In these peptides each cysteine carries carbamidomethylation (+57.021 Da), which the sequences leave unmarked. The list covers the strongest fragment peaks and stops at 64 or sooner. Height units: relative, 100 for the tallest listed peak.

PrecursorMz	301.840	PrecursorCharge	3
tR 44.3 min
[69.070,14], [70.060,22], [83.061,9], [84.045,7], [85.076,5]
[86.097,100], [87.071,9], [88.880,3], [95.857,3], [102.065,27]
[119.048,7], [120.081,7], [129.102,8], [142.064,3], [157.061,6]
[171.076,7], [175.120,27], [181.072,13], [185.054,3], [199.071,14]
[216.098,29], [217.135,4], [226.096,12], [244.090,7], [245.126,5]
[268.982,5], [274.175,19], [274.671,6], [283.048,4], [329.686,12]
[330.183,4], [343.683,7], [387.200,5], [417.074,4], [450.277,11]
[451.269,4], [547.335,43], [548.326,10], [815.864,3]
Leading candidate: INEPFKR [80%]
Peak annotations:
mz,ion
84.045,imm E-H2O
86.097,imm L/I
120.081,imm F
175.120,y1+
217.135,y3-NH3++
274.175,y4++
329.686,y5-H2O++
330.183,y5-NH3++
387.200,y6-NH3++
450.277,y3+
547.335,y4+

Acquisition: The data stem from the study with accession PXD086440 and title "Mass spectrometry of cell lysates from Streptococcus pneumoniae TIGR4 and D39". The study's record names Streptococcus pneumoniae TIGR4 and Streptococcus pneumoniae D39. Protease for the digest: trypsin. Measurements were performed with Q Exactive HF as the instrument.